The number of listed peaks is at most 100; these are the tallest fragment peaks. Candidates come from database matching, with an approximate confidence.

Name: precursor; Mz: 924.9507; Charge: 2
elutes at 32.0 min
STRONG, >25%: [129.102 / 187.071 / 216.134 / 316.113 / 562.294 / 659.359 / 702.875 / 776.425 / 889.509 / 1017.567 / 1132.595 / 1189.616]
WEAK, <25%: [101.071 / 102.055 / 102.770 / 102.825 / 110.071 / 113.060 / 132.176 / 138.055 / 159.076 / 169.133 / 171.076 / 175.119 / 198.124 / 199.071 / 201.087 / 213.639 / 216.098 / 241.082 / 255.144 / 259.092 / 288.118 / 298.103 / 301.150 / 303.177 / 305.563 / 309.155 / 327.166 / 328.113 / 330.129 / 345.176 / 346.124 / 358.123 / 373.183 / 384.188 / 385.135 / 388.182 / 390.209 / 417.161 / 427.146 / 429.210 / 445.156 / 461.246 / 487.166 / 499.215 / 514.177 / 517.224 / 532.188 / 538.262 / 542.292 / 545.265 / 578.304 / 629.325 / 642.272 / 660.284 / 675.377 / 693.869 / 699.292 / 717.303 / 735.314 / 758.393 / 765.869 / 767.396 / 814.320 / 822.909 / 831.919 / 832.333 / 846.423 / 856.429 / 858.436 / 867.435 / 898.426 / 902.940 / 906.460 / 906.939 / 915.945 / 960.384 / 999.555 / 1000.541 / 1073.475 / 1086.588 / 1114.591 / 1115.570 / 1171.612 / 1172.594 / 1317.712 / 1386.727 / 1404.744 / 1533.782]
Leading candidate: DAEESKGN(deam)QLTLTASQR (0.99)
Elemental formula: C74H125N23O32; Calculated monoisotopic mass: 1847.8861 Da; Precursor error: +0.4 ppm; Matched intensity: 86%; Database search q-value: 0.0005; Measured neutral mass: 1847.887 Da
Peak assignments: 101.07 Q immonium, 102.06 E immonium, 159.08 a2, 175.12 y1, 187.07 b2, 198.12 int. SK-H2O, 201.09 int. AE, 216.10 int. SQ, 216.13 int. SK, 241.08 int. EE-H2O, 259.09 int. EE, 288.12 a3, 298.10 b3-H2O, 301.15 int. KGN(deam), 303.18 y2, 316.11 b3, 327.17 int. ESK-H2O, 328.11 int. EES-H2O, 330.13 int. AEE, 345.18 int. ESK, 346.12 int. EES, 373.18 y3-NH3, 388.18 int. SKGN(deam), 390.21 y3, 417.16 a4, 427.15 b4-H2O, 429.21 int. KGN(deam)Q, 445.16 b4, 461.25 y4, 514.18 b5-H2O, 532.19 b5, 545.27 y5-NH3, 562.29 y5, 642.27 b6-H2O, 659.36 y12++, 660.28 b6, 675.38 y6, 693.87 y13-H2O++, 699.29 b7-H2O, 702.88 y13++, 717.30 b7, 758.39 y14-H2O++, 767.40 y14++, 776.43 y7, 814.32 b8-H2O, 822.91 y15-H2O++, 831.92 y15++, 832.33 b8, 858.44 y16-H2O++, 867.44 y16++, 889.51 y8, 915.95 precursor-H2O++, 960.38 b9, 999.56 y9-H2O, 1000.54 y9-NH3, 1017.57 y9, 1073.48 b10, 1114.59 y10-H2O, 1115.57 y10-NH3, 1132.60 y10, 1171.61 y11-H2O, 1172.59 y11-NH3, 1189.62 y11, 1317.71 y12, 1386.73 y13-H2O, 1404.74 y13, 1533.78 y14

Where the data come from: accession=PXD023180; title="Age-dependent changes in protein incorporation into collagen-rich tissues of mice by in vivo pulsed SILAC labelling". Origin (species): Mus musculus. Sample conditions: treatment: pulsed SILAC heavy lysine diet. Digestion protease: trypsin. Fragmentation: HCD.